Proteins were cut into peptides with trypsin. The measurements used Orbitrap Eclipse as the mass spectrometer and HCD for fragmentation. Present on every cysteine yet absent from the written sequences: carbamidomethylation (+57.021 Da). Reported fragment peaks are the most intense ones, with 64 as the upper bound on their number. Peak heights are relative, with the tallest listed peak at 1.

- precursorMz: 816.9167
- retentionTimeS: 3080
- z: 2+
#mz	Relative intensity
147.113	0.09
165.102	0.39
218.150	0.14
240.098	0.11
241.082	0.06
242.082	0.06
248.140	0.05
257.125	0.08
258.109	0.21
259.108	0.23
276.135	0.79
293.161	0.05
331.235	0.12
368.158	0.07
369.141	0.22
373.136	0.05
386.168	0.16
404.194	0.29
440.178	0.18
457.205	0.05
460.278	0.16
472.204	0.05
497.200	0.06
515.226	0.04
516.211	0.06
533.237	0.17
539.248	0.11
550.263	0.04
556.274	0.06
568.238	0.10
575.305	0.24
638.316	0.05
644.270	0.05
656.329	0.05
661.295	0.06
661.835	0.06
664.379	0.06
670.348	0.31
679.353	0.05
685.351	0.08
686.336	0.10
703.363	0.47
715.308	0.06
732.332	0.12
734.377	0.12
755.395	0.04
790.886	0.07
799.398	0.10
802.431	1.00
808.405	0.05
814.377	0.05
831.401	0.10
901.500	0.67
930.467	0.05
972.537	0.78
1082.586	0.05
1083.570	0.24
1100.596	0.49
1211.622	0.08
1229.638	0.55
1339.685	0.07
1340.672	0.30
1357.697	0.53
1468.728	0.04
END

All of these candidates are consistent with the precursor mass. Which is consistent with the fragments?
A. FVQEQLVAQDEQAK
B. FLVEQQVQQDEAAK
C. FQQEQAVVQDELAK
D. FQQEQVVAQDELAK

Option C. Matched b and y ion counts: 2 for A, 2 for B, 20 for C and 16 for D.

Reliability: 0.99
Fragment assignments:
y1: 147.113
y2: 218.150
y3: 331.235
y4: 460.278
y5: 575.305
y6: 703.363
y7: 802.431
y8: 901.500
y9: 972.537
y10: 1100.596
y11: 1229.638
y12: 1357.697
y12^2: 679.353
b2: 276.135
b3: 404.194
b4: 533.237
b5: 661.295
b6: 732.332
b7: 831.401
b8: 930.467
y6-18: 685.351
y6-17: 686.336
y10-18: 1082.586
y10-17: 1083.570
y11-18: 1211.622
y12-18: 1339.685
y12-17: 1340.672
y12-18^2: 670.348
y13-18^2: 734.377
b2-17: 259.108
b4-18: 515.226
b4-17: 516.211
b5-17: 644.270
b6-17: 715.308
b7-17: 814.377
a2: 248.140
p-17^2: 808.405
QE-18 internal: 240.098
QQ internal: 257.125
QE internal: 258.109
QQE-18 internal: 368.158
QDE internal: 373.136
QQE internal: 386.168
QEQA internal: 457.205
VQDE internal: 472.204